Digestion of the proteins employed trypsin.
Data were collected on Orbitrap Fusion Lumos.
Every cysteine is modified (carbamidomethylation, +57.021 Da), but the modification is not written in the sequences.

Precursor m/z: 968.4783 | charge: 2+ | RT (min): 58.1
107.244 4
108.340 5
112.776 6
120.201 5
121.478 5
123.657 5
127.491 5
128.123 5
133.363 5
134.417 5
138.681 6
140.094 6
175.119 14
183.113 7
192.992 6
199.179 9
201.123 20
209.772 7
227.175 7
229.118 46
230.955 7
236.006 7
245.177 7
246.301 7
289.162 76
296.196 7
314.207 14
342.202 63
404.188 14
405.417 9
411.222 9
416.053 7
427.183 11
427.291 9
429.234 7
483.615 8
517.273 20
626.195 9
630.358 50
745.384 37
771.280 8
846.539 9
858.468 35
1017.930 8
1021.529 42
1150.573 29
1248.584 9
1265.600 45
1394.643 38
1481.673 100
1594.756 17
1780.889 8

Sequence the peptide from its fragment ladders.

The precursor at m/z 968.4783 with charge 2+ has a neutral mass of 1934.942 Da.

The y series is read from the C-terminus and starts from water plus a proton (19.018):
y1 175.119: +156.101 = R
y2 289.162: +114.043 = N
y3 404.188: +115.026 = D
y4 517.273: +113.085 = L/I
y5 630.358: +113.085 = L/I
y6 745.384: +115.026 = D
y7 858.468: +113.084 = L/I
y8 1021.529: +163.061 = Y
y9 1150.573: +129.044 = E
y10 1265.600: +115.027 = D
y11 1394.643: +129.043 = E
y12 1481.673: +87.030 = S
y13 1594.756: +113.083 = L/I
Mass difference, last y ion to MH+: 341.19 = a gap of unknown composition

Start at 1.007 (a proton) and follow the b series from the N-terminus:
b2 229.118: +228.111 = maybe D + L/I, or E + V, or M + P; order not shown
b3 342.202: +113.084 = L/I

So far the sequence reads [gap 228.111]LLSEDEYLDLLDNR, with masses in place of the unread parts. Leu and Ile weigh the same, so both are written L.

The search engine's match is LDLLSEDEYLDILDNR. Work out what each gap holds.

228.111 Da is LD, whose residues add up to 228.111.
The whole peptide comes to 1934.947 Da, against 1934.942 measured.

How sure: 99%
Ions assigned: y12+ (1481.673), y2+ (289.162), b3+ (342.202), y5+ (630.358), b2+ (229.118), y10+ (1265.600), y8+ (1021.529), y11+ (1394.643), y6+ (745.384), y7+ (858.468), y9+ (1150.573), a2+ (201.123), y4+ (517.273), y13+ (1594.756), y3+ (404.188), a3+ (314.207), y1+ (175.119), y10-NH3+ (1248.584), internal LL-CO (199.179), internal LL (227.175), internal DLLS (429.234)